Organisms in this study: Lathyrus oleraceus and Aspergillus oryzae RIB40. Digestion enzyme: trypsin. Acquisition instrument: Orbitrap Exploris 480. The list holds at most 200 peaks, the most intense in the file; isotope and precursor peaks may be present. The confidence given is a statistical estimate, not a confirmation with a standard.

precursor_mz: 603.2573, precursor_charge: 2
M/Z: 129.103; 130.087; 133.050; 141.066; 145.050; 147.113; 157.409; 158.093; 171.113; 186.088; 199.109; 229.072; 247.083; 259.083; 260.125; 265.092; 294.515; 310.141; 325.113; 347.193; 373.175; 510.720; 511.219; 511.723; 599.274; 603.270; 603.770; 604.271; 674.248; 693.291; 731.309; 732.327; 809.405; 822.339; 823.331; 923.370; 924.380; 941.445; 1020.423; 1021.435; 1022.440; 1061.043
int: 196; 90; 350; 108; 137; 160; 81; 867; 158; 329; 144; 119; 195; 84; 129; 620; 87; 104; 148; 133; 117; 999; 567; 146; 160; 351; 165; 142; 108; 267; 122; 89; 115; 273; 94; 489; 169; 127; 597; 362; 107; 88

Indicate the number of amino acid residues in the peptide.
Its length is 11 residues.

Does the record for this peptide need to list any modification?
Yes. Modification(s): carbamidomethylation on C6.

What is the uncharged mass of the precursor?
1204.500 Da, the result of (m/z minus 1.00728) times 2.

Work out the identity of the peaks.
147.113: y1 +K, 347.193: y3 +AE, 693.291: y6 +C(cam)AD, 822.339: y7 +E, 923.370: y8 +T, 1020.423: y9 +P, 510.720: y9^2+, 186.088: b2 +NA, 129.103: y1-18, 130.087: y1-17, 158.093: a2, 171.113: int. PT-28, 199.109: int. PT, 674.248: int. PTEC(cam)AD, 511.219: y9^2+ iso1, 511.723: y9^2+ iso2, 924.380: y8 iso1

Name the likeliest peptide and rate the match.
NAPTEC(cam)ADAEK
Reliability: almost certain
Not ruled out: n/a

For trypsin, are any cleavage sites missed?
None present.

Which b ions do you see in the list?
b2.